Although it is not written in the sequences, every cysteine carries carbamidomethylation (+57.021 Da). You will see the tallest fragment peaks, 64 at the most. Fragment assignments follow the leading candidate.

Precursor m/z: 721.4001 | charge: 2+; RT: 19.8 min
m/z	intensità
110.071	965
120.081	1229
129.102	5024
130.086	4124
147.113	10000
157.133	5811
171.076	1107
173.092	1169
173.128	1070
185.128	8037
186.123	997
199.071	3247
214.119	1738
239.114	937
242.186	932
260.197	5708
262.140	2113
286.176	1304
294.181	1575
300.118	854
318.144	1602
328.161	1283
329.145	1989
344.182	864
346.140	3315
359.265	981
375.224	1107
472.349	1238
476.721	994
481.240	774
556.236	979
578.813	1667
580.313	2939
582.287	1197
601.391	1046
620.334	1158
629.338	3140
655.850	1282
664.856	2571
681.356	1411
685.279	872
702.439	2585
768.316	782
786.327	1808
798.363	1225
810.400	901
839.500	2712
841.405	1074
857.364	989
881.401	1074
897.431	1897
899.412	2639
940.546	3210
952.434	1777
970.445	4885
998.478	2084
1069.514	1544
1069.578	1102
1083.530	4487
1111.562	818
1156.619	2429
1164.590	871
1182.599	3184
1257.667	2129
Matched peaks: y1 +K at 147.113; y2 +I at 260.197; y3 +V at 359.265; y4 +L at 472.349; y5 +E at 601.391; y6 +T at 702.439; y7 +H at 839.500; y8 +T at 940.546; y9 +E at 1069.578; y10 +S at 1156.619; y10(2+) at 578.813; y11 +T at 1257.667; y11(2+) at 629.338; y12(2+) +A at 664.856; b2 +IA at 185.128; b3 +T at 286.176; b8 at 841.405; b9 +E at 970.445; b10 +L at 1083.530; b11 +V at 1182.599; y1-H2O at 129.102; y1-NH3 at 130.086; y2-H2O at 242.186; y11-H2O(2+) at 620.334; y12-H2O(2+) at 655.850; b9-H2O at 952.434; b9-H2O(2+) at 476.721; b11-H2O at 1164.590; a2 at 157.133; int. AT at 173.092; int. TH at 239.114; int. TEL at 344.182; int. HTEL at 481.240; imm H at 110.071
Interpretation: IATSETHTELVIK (99%)
Mods: none
Formula: C63H108N16O22
Monoisotopic mass: 1440.7824 Da
Error: +2.2 ppm
Backbone bonds with an ion: 12 of 12
Protein's organism: Homo sapiens
Stretches of unproven order: none

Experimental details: Biological source: Homo sapiens. Fragmentation type: HCD.